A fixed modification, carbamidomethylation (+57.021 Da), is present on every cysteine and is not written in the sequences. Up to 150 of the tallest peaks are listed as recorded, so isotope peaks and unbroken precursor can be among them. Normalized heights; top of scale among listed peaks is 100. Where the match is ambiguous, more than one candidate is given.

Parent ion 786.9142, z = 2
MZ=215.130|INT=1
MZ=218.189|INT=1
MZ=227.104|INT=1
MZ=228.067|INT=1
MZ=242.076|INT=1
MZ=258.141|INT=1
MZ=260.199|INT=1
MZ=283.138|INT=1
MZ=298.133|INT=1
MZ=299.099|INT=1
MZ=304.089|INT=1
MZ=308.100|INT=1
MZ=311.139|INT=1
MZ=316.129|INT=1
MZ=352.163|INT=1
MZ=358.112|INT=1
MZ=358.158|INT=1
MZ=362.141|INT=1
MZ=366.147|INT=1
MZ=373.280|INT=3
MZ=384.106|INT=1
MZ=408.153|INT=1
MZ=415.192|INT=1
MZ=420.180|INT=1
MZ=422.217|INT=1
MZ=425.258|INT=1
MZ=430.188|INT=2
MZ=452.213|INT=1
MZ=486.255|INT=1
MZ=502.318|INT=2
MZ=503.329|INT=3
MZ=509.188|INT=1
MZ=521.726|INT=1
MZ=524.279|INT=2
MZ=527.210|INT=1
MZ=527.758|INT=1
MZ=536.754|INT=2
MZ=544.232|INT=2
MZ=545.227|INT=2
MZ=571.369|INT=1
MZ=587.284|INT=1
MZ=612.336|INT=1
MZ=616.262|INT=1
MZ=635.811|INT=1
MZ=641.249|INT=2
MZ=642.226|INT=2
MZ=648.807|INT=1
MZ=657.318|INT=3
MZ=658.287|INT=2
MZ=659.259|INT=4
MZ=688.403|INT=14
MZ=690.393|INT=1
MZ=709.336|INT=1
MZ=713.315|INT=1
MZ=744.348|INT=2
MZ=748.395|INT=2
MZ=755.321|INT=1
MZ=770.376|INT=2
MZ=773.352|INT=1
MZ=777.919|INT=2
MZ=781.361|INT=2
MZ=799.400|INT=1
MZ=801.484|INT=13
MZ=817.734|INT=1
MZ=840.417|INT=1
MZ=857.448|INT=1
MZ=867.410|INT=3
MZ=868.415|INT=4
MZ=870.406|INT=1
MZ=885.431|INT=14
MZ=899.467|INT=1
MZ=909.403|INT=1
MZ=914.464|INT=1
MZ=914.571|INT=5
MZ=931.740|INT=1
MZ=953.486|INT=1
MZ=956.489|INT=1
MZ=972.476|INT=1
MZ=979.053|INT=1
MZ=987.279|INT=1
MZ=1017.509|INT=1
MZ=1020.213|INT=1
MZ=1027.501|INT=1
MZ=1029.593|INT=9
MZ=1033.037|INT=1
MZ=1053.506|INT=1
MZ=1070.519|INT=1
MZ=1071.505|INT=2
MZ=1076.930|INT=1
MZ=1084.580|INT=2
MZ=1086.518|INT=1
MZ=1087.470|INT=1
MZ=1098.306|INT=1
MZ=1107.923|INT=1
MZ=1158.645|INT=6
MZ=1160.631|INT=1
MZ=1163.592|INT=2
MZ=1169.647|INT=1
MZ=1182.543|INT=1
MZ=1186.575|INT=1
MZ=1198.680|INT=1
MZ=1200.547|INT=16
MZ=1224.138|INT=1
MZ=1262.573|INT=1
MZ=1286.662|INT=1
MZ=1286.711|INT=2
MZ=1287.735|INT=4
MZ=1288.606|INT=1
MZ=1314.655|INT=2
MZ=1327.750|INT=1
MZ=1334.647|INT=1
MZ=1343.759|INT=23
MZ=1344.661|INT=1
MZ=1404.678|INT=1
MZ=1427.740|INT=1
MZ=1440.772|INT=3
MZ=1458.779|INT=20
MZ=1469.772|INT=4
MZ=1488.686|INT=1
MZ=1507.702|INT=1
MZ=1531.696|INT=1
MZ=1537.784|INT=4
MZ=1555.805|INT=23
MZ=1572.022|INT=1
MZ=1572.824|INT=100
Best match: NN[Deamidated]GKEDLIWEILK 98%
Molecular formula: C71H113N17O23 | Calculated mass: 1571.8195 Da | Precursor error: -3.6 ppm | Matched intensity: 69% | Bonds covered: 11 of 12 | Protein match: Serotransferrin (Tf, Q921I1) | Residues: 275-287 | Taxon: Mus musculus | Precursor neutral mass: 1571.814 Da | Residues whose order the peaks leave open: L12-K13
Peaks accounted for:
- 1572.824: parent
- 1343.759: y11
- 1458.779: y12
- 1200.547: b10
- 885.431: b8
- 688.403: y5
- 801.484: y6
- 1029.593: y8
- 1158.645: y9
- 914.571: y7
- 868.415: b8-NH3
- 659.259: b6
- 1440.772: y12-H2O
- 867.410: b8-H2O
- 373.280: y3
- 657.318: b11²⁺
- 777.919: parent-H2O²⁺
- 1071.505: b9
- 642.226: b6-NH3
- 502.318: y4
- 641.249: b6-H2O
- 1286.711: y10
- 544.232: b5
- 1053.506: b9-H2O
- 260.199: y2
- 358.158: int. EDL
- 527.210: b5-NH3
- 1182.543: b10-H2O
- 415.192: b4
- 755.321: b7-NH3
- 316.129: int. WE
- 648.807: b11-NH3²⁺
- 486.255: int. KEDL

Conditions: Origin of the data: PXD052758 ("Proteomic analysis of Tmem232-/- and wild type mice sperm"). Organism of origin: Mus musculus. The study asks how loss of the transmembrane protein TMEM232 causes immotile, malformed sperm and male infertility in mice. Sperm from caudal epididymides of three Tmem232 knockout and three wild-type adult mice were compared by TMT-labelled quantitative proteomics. Sample conditions: material: sperm from caudal epididymis; time: 8 weeks old; multiplexed genotypes: Tmem232 knockout and wild type. The proteins underwent trypsin digestion. These spectra were measured on timsTOF Pro. Charge deconvolution was applied to those fragments whose charge was readable.